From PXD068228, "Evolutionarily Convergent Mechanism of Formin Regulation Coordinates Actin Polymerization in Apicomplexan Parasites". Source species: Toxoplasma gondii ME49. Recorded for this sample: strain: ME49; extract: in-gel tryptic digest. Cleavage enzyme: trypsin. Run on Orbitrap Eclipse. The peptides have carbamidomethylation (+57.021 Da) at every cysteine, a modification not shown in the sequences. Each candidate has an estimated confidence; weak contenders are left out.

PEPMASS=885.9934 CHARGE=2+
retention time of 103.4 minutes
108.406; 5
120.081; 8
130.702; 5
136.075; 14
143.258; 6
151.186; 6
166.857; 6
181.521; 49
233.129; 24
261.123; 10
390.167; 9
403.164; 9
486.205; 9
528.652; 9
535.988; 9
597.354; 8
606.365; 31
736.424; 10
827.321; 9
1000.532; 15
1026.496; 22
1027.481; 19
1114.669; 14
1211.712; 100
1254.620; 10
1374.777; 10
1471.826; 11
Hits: {"LGEPYPGTAALVNLLSR": 0.90}
PTMs: none; Calculated mass: 1769.9676 Da; Precursor error: +2.6 ppm; Share of listed intensity explained: 55%; Cleavages seen: 4 of 16; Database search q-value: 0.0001; Species: Toxoplasma gondii; Order taken from the database: L1-E3, G7-R17
Annotation: [(136.075, "imm Y"), (233.129, "PY-CO internal"), (261.123, "PY internal"), (390.167, "EPY internal"), (597.354, "y12-H2O^2"), (606.365, "y12^2"), (736.424, "y14^2"), (1114.669, "y11"), (1211.712, "y12"), (1374.777, "y13"), (1471.826, "y14")]